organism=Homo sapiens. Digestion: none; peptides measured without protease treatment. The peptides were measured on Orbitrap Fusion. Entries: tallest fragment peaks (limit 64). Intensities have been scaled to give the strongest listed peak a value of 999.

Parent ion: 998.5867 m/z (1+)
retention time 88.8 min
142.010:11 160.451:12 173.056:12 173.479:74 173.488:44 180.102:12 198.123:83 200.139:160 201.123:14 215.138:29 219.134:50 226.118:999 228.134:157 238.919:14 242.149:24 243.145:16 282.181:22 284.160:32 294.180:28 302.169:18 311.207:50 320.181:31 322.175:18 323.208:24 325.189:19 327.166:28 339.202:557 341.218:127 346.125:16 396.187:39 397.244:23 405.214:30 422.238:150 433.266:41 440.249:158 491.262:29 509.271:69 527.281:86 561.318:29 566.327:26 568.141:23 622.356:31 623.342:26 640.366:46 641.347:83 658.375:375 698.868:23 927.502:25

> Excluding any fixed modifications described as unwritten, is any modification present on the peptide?
No.

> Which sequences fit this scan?
NLIPQITSI
Confidence: very strong, 99%

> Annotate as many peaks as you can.
m/z 200.139: a2
m/z 201.123: y2-H2O
m/z 219.134: y2
m/z 228.134: b2
m/z 302.169: y3-H2O
m/z 320.181: y3
m/z 339.202: int(IPQ)
m/z 341.218: b3
m/z 433.266: y4
m/z 440.249: int(PQIT)
m/z 527.281: int(PQITS)
m/z 561.318: y5
m/z 566.327: b5
m/z 640.366: y6-H2O
m/z 641.347: y6-NH3
m/z 658.375: y6

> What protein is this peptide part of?
Protein CutA (CUTA, O60888), residues 98 to 106.

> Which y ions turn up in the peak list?
y2, y3, y4, y5 and y6.

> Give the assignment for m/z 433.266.
m/z 433.266 corresponds to y4, i.e. the last 4 residues (ITSI), charge 1+.

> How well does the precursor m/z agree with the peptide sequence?
We calculate m/z 998.5881, so the error is -1.4 ppm.